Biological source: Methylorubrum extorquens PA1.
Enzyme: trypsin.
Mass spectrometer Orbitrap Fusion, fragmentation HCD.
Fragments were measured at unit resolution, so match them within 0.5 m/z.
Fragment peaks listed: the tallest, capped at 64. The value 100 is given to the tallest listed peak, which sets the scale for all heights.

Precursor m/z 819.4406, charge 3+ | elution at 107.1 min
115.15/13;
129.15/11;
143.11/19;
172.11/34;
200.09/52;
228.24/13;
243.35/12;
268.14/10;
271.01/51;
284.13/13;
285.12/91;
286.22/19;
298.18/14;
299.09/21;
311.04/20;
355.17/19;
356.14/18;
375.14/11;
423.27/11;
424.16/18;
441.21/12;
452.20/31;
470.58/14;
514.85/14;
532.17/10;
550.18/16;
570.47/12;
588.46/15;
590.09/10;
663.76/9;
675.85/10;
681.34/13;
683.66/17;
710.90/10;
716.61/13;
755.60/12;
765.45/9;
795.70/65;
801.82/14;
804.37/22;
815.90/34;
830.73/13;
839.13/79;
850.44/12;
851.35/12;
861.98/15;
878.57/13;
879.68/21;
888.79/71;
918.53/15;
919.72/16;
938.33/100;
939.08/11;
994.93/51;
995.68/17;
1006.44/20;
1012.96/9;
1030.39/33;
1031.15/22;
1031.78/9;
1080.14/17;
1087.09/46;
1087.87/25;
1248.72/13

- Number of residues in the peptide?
  Peptide length = 22 residues.

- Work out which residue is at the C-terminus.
  R (arginine).

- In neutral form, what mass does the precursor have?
  Neutral mass: 2455.300 Da; formula: (m/z − 1.00728) × 3.

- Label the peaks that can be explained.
  172.11 b2
268.14 b3-NH3
285.12 b3
375.14 y3
441.21 a5
452.20 b5-NH3
681.34 b7
765.45 y6
795.70 y13^2
839.13 y14^2
850.44 b9-NH3
878.57 y7
888.79 y15^2
938.33 y16^2
994.93 y17^2
1006.44 y8
1030.39 y18^2
1248.72 y10

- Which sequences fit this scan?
  NGILAIVVSPEDLEKLFQDAER (99%)